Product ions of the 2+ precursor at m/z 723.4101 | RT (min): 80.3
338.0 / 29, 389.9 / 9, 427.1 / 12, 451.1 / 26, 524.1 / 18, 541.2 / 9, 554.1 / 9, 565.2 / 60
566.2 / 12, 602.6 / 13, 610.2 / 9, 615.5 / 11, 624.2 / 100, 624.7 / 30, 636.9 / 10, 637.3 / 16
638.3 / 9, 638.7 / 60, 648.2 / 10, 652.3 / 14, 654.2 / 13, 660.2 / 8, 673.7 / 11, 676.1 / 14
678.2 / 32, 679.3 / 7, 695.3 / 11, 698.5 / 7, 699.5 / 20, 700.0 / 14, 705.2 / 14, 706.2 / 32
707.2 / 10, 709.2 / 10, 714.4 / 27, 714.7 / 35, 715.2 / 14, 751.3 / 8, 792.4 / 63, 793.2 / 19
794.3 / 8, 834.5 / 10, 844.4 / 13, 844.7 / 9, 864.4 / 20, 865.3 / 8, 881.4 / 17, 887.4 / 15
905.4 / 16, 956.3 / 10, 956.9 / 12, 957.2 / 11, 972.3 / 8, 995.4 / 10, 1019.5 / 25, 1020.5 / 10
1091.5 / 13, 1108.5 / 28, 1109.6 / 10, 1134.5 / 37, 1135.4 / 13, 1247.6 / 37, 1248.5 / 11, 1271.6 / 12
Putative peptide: VVLDNLNLNIYR
Chance of being right: 99%
Could also be: none found
Formula: C65H108N18O19 | Calculated mass: 1444.8038 Da | Explained intensity: 61% | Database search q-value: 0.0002 | Measured neutral mass: 1444.806 Da | Order not shown by the fragments: none
Marked peaks:
338.0 / 29 y2, 389.9 / 9 unassigned, 427.1 / 12 b4, 451.1 / 26 y3, 524.1 / 18 b5-NH3, 541.2 / 9 b5, 554.1 / 9 unassigned, 565.2 / 60 y4
566.2 / 12 y4 isotope, 602.6 / 13 unassigned, 610.2 / 9 unassigned, 615.5 / 11 unassigned, 624.2 / 100 y10^2+, 624.7 / 30 unassigned, 636.9 / 10 unassigned, 637.3 / 16 b6-NH3
638.3 / 9 unassigned, 638.7 / 60 unassigned, 648.2 / 10 unassigned, 652.3 / 14 unassigned, 654.2 / 13 b6, 660.2 / 8 y5-H2O, 673.7 / 11 unassigned, 676.1 / 14 unassigned
678.2 / 32 y5, 679.3 / 7 y5 isotope, 695.3 / 11 unassigned, 698.5 / 7 unassigned, 699.5 / 20 unassigned, 700.0 / 14 unassigned, 705.2 / 14 unassigned, 706.2 / 32 unassigned
707.2 / 10 unassigned, 709.2 / 10 unassigned, 714.4 / 27 unassigned, 714.7 / 35 precursor-H2O^2+, 715.2 / 14 unassigned, 751.3 / 8 b7-NH3, 792.4 / 63 y6, 793.2 / 19 y6 isotope
794.3 / 8 unassigned, 834.5 / 10 unassigned, 844.4 / 13 unassigned, 844.7 / 9 unassigned, 864.4 / 20 b8-NH3, 865.3 / 8 b8-NH3 isotope, 881.4 / 17 b8, 887.4 / 15 unassigned
905.4 / 16 y7, 956.3 / 10 unassigned, 956.9 / 12 unassigned, 957.2 / 11 unassigned, 972.3 / 8 unassigned, 995.4 / 10 b9, 1019.5 / 25 y8, 1020.5 / 10 y8 isotope
1091.5 / 13 b10-NH3, 1108.5 / 28 b10, 1109.6 / 10 b10 isotope, 1134.5 / 37 y9, 1135.4 / 13 y9 isotope, 1247.6 / 37 y10, 1248.5 / 11 y10 isotope, 1271.6 / 12 b11

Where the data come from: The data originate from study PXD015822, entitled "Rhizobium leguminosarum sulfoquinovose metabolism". The sample originates from Rhizobium cf. leguminosarum. The study examines how Rhizobium leguminosarum metabolises sulfoquinovose by comparing whole-cell proteomes of cultures grown with and without sulfoquinovose. Five biological replicates per growth condition were analysed by label-free quantification. Cleaved with trypsin. Fragment spectra were generated by CID and measured on LTQ Orbitrap Elite. Fragments were measured at unit resolution, so match them within 0.5 m/z.